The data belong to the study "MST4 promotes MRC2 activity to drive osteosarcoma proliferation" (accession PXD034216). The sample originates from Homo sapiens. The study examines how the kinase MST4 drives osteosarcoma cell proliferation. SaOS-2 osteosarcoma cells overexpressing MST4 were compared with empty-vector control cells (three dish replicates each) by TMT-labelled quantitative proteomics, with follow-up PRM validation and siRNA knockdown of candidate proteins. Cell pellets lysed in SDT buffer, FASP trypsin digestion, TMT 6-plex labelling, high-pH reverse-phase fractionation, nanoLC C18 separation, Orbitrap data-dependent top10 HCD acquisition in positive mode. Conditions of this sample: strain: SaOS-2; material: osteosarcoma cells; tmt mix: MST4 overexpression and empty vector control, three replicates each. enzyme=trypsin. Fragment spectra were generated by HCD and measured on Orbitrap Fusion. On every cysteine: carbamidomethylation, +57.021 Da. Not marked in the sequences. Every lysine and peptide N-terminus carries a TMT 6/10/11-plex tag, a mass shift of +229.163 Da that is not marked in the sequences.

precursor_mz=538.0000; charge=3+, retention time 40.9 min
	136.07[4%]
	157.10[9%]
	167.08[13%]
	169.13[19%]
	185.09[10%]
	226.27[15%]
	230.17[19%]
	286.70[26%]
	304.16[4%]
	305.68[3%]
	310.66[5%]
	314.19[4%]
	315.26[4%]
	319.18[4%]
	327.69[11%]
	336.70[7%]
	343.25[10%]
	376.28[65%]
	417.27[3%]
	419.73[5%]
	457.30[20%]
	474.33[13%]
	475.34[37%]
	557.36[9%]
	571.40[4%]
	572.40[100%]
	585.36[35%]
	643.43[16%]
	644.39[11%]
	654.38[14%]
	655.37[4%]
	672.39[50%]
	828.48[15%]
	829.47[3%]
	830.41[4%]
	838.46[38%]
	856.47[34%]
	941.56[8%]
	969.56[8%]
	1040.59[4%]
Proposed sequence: LNQSPSLAPVK, 99%
PTMs: only the fixed ones
Formula: C67[13C]8H128N16[15N]2O20
Mass error: +1.3 ppm
Intensity explained: 83%
Species: Homo sapiens
Residues the ladder does not order: P5-S6
Peak labels:
572.40 y3
376.28 y1
672.39 b4
838.46 b6-H2O
475.34 y2
585.36 b3
856.47 b6
286.70 y3++
457.30 b2
230.17 intact tag
643.43 y4
828.48 a6
654.38 b4-H2O
167.08 internal SP-H2O
644.39 a4
185.09 internal SP
343.25 b1
157.10 internal SP-CO
557.36 a3
941.56 a7
969.56 b7
315.26 a1
1040.59 b8